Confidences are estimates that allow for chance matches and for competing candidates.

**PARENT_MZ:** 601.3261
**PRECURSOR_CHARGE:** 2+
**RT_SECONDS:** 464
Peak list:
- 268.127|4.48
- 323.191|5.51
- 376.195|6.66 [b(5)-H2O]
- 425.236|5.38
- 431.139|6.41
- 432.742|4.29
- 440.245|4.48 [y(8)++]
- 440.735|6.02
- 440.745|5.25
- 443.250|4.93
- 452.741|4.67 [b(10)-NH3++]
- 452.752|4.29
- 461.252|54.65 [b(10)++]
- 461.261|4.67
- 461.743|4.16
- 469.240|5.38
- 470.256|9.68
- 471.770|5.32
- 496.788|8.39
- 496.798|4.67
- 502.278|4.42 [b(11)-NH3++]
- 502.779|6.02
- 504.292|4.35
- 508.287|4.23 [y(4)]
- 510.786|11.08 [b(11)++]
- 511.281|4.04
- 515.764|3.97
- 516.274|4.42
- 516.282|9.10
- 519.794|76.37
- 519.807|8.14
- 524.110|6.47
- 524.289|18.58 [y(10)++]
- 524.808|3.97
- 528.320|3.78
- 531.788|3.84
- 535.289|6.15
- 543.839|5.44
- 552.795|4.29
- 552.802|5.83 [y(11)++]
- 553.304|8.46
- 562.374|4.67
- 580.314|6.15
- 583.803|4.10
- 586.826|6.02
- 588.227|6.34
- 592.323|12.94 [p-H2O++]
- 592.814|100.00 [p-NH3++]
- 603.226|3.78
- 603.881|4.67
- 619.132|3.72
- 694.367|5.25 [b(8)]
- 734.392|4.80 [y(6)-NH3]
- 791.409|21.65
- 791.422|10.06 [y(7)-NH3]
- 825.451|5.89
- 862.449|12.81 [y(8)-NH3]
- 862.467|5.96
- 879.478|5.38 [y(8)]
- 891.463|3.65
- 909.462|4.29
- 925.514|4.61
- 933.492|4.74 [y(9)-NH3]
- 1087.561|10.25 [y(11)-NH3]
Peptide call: PGPAAGSRARVY [0.99]
Modifications: none | Chemical formula: C52H84N18O15 | Calculated monoisotopic mass: 1200.6364 Da | Cleavages seen: 6 of 11 | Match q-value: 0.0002 | Protein: Casein kinase II subunit alpha' (Csnk2a2, O54833) | Location: 2-13 | Organism: Mus musculus | Observed mass: 1200.638 Da

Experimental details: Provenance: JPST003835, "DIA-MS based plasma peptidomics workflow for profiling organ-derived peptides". Taxonomy: Mus musculus. No enzymatic digestion preceded the measurement of these peptides. Instrument for these spectra: timsTOF HT.